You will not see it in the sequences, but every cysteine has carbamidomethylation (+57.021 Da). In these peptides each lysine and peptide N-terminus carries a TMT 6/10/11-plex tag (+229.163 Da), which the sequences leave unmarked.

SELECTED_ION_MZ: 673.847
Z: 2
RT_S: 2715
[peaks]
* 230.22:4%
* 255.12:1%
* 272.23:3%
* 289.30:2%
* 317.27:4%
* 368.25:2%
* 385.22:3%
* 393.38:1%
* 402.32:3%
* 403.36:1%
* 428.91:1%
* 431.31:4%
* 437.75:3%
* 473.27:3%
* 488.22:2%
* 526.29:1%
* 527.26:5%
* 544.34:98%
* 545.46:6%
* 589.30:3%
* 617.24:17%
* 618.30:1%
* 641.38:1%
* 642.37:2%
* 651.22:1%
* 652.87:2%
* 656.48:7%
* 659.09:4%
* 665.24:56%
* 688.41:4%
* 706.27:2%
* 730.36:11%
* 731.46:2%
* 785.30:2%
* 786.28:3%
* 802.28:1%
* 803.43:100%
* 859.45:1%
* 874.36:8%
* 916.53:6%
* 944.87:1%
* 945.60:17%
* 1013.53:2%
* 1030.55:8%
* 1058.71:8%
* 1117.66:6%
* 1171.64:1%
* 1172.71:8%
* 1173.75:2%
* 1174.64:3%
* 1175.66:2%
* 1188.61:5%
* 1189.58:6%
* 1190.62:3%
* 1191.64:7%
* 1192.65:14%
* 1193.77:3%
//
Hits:
* SNGEADAALNR (99%)
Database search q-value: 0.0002
From protein: 40S ribosomal protein S21 (PAPYR_6997, A0ABQ8UJA5)
Organism: Paratrimastix pyriformis
Precursor neutral mass: 1345.679 Da
Order not shown by the fragments: none
Peak identities: 803.43 b6+ | 544.34 y5+ | 665.24 precursor-H2O++ | 945.60 b8+ | 617.24 b4+ | 730.36 y7+ | 1058.71 b9+ | 874.36 b7+ | 1030.55 y10+ | 1172.71 b10+ | 545.46 y5+ isotope | 916.53 y9+ | 527.26 y5-NH3+ | 688.41 b5+ | 431.31 b2+ | 317.27 b1+ | 402.32 y3+ | 272.23 y2-NH3+ | 589.30 a4+ | 473.27 y4+ | 385.22 y3-NH3+ | 488.22 b3+ | 731.46 y7+ isotope | 1013.53 y10-NH3+ | 1173.75 b10+ isotope | 618.30 b4+ isotope | 641.38 y6-H2O+

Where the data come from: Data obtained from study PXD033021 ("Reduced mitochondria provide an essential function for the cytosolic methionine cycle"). The sample analysed here came from Paratrimastix pyriformis. Sample details: material: cells; tmt channels: differential centrifugation subcellular fractions (LOPIT). enzyme=trypsin. Recorded with CID fragmentation (instrument: Orbitrap Fusion). The fragment scans are low resolution (about ±0.5 m/z).